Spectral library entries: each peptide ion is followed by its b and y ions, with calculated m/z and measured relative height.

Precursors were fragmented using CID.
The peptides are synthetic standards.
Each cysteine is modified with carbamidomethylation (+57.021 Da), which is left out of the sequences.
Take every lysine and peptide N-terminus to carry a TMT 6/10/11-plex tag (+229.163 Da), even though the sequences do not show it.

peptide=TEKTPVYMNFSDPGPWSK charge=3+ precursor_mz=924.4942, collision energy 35
```text
373.724 : 0.02 (y4(2+))
376.276 : 0.09 (y1)
409.263 : 0.01 (b3(2+))
450.761 : 0.06 (y6(2+))
459.787 : 0.02 (b4(2+))
460.260 : 0.02 (b2)
463.308 : 0.11 (y2)
508.274 : 0.04 (y7(2+))
557.847 : 0.14 (b6(2+))
625.324 : 0.06 (y9(2+))
639.379 : 0.22 (b7(2+))
649.387 : 0.06 (y3)
682.346 : 0.02 (y10(2+))
704.899 : 0.11 (b8(2+))
746.440 : 0.12 (y4)
747.866 : 0.06 (y11(2+))
761.921 : 0.39 (b9(2+))
803.461 : 0.09 (y5)
817.518 : 0.07 (b3)
829.398 : 0.06 (y12(2+))
835.455 : 0.28 (b10(2+))
878.932 : 0.18 (y13(2+))
900.514 : 1.00 (y6)
927.458 : 0.04 (y14(2+))
936.484 : 0.82 (b12(2+))
977.982 : 0.02 (y15(2+))
985.011 : 0.05 (b13(2+))
1013.521 : 0.12 (b14(2+))
1015.541 : 0.06 (y7)
1062.048 : 0.02 (b15(2+))
1102.573 : 0.12 (y8)
1114.687 : 0.05 (b6)
1155.088 : 0.05 (b16(2+))
1156.611 : 0.02 (y16(2+))
1198.604 : 0.02 (b17(2+))
1221.132 : 0.02 (y17(2+))
1249.641 : 0.05 (y9)
1277.751 : 0.04 (b7)
1363.684 : 0.02 (y10)
1408.791 : 0.04 (b8)
1494.725 : 0.01 (y11)
1522.834 : 0.01 (b9)
1871.961 : 0.06 (b12)
```

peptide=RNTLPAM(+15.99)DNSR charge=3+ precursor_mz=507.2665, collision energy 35
```text
357.727 : 0.33 (b4(2+))
376.194 : 0.67 (y3)
403.677 : 0.33 (y7(2+))
572.803 : 1.00 (b8(2+))
806.346 : 0.33 (y7)
```

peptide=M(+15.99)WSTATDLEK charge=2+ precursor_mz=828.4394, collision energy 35
```text
376.276 : 0.34 (y1)
377.206 : 0.18 (b1)
505.318 : 0.10 (y2)
563.285 : 0.08 (b2)
618.402 : 1.00 (y3)
650.317 : 0.05 (b3)
733.429 : 0.11 (y4)
751.365 : 0.12 (b4)
834.477 : 0.09 (y5)
905.514 : 0.12 (y6)
923.449 : 0.06 (b6)
1006.562 : 0.12 (y7)
1038.476 : 0.39 (b7)
1093.594 : 0.16 (y8)
1151.560 : 0.03 (b8)
1279.673 : 0.19 (y9)
1280.603 : 0.27 (b9)
```